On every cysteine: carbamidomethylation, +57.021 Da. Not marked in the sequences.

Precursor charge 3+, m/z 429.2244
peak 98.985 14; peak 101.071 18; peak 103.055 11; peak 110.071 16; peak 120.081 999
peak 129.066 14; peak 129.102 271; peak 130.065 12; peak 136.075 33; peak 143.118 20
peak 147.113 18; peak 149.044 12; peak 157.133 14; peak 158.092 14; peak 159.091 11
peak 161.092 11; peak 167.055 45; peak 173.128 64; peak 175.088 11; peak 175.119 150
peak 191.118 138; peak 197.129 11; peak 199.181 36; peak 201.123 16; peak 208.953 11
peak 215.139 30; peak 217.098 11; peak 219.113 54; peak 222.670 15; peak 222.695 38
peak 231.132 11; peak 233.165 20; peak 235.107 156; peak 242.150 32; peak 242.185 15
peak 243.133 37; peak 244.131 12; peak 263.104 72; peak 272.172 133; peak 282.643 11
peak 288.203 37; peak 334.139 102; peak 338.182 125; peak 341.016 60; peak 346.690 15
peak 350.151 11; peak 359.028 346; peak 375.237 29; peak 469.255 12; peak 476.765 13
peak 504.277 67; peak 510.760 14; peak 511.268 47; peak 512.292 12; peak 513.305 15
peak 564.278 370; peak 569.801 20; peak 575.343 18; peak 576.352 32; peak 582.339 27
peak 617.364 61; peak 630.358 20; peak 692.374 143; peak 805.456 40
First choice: FADFIKPEYR
Match probability: 99%
Modifications: none; Molecular formula: C62H88N14O16; Calculated monoisotopic mass: 1284.6503 Da; Precursor mass error: +0.9 ppm; Protein's organism: Verticillium dahliae; Order not shown by the fragments: P7-E8
Peak identities: [(175.119, "y1"), (338.182, "y2"), (564.278, "y4"), (282.643, "y4^2"), (692.374, "y5"), (346.690, "y5^2"), (805.456, "y6"), (476.765, "y7^2"), (569.801, "y9^2"), (219.113, "b2"), (334.139, "b3"), (158.092, "y1-17"), (191.118, "a2"), (235.107, "internal-DF-28"), (242.185, "internal-IK"), (263.104, "internal-DF"), (504.277, "internal-DFIK"), (120.081, "immonium F"), (136.075, "immonium Y")]

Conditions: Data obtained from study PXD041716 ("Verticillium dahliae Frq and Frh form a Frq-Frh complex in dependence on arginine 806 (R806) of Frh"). The analysed material came from Verticillium dahliae JR2. Recorded for this sample: strain: JR2; material: mycelium; medium: simulated xylem medium; time: 2 days; extract: GFP pull-down eluate. For digestion, trypsin was used. Spectra were acquired on Q Exactive HF. Multiply charged fragments may be listed at their singly charged m/z, since the data were charge-deconvoluted.